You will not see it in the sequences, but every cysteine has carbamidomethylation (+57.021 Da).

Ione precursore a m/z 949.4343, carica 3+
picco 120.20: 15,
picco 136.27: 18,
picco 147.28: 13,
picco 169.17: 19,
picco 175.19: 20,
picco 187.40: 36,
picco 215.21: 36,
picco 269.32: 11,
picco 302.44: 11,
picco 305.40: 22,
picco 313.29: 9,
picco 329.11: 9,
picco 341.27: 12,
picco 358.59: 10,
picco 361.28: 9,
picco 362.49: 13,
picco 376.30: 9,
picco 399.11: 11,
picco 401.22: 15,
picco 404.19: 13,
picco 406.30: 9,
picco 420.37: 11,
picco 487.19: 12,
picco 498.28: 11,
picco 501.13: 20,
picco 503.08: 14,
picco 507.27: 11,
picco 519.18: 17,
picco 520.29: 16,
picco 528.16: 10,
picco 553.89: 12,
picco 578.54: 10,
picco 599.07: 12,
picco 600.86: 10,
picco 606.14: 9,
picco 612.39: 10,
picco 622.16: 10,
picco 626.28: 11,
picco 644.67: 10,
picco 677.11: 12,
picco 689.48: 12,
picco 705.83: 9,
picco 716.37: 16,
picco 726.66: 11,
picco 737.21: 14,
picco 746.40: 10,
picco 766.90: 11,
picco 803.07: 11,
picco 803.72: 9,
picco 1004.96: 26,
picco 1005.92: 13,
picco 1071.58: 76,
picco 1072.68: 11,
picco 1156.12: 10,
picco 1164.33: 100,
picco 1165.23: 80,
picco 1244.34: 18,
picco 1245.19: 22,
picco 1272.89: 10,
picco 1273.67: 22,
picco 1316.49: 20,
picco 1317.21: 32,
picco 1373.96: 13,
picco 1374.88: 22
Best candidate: VDSGCWMLYERPNYQ[+0.9840]GYQYFLR (prob. 40%); else VDSGCWMLYERPN[+0.9840]YQGYQYFLR (prob. 40%)
Precursor neutral mass: 2845.281 Da
Marked peaks (top candidate):
picco 120.20: 15 <F immonium>,
picco 136.27: 18 <Y immonium>,
picco 147.28: 13 <?>,
picco 169.17: 19 <?>,
picco 175.19: 20 <y1>,
picco 187.40: 36 <a2>,
picco 215.21: 36 <b2>,
picco 269.32: 11 <?>,
picco 302.44: 11 <?>,
picco 305.40: 22 <?>,
picco 313.29: 9 <?>,
picco 329.11: 9 <?>,
picco 341.27: 12 <b4-H2O>,
picco 358.59: 10 <?>,
picco 361.28: 9 <?>,
picco 362.49: 13 <?>,
picco 376.30: 9 <?>,
picco 399.11: 11 <?>,
picco 401.22: 15 <?>,
picco 404.19: 13 <?>,
picco 406.30: 9 <?>,
picco 420.37: 11 <?>,
picco 487.19: 12 <?>,
picco 498.28: 11 <?>,
picco 501.13: 20 <?>,
picco 503.08: 14 <?>,
picco 507.27: 11 <?>,
picco 519.18: 17 <b5>,
picco 520.29: 16 <?>,
picco 528.16: 10 <?>,
picco 553.89: 12 <?>,
picco 578.54: 10 <?>,
picco 599.07: 12 <?>,
picco 600.86: 10 <?>,
picco 606.14: 9 <?>,
picco 612.39: 10 <?>,
picco 622.16: 10 <?>,
picco 626.28: 11 <?>,
picco 644.67: 10 <?>,
picco 677.11: 12 <y10^2>,
picco 689.48: 12 <?>,
picco 705.83: 9 <?>,
picco 716.37: 16 <?>,
picco 726.66: 11 <y5>,
picco 737.21: 14 <?>,
picco 746.40: 10 <?>,
picco 766.90: 11 <?>,
picco 803.07: 11 <?>,
picco 803.72: 9 <y12^2>,
picco 1004.96: 26 <?>,
picco 1005.92: 13 <?>,
picco 1071.58: 76 <y16^2>,
picco 1072.68: 11 <?>,
picco 1156.12: 10 <?>,
picco 1164.33: 100 <y17^2>,
picco 1165.23: 80 <?>,
picco 1244.34: 18 <?>,
picco 1245.19: 22 <?>,
picco 1272.89: 10 <?>,
picco 1273.67: 22 <?>,
picco 1316.49: 20 <?>,
picco 1317.21: 32 <?>,
picco 1373.96: 13 <?>,
picco 1374.88: 22 <?>

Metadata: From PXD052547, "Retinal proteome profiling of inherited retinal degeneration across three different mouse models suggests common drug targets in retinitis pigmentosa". Organism(s): Mus musculus. Recorded for this sample: material: retina; genotype: RhoP23H/WT heterozygous; health: retinitis pigmentosa model (autosomal dominant). Digestion enzyme: trypsin. Instrument: Orbitrap Fusion Lumos; fragmentation: HCD. The fragment scans are low resolution (about ±0.5 m/z).